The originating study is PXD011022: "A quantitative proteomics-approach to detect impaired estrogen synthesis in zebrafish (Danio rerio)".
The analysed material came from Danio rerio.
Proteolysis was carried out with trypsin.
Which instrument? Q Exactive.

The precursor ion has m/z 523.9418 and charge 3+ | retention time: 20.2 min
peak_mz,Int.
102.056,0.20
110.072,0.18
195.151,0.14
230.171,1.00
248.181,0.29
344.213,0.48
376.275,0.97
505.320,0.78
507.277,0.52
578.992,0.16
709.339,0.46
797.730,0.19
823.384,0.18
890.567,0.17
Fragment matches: y1 at 376.275, y2 at 505.320, b1 at 344.213, b2 at 507.277, b4 at 709.339, b5 at 823.384, Imm-E at 102.056, cleaved tag at 230.171
Assignment: [+229.1629]-NYSDNELEK[+229.1629] - very high
Mods: a TMT 6/10/11-plex tag on the N-terminus and a TMT 6/10/11-plex tag on K9
Mass error: -3.3 ppm
Bonds covered: 6 of 8
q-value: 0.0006
Organism: Danio rerio
Measured neutral mass: 1568.804 Da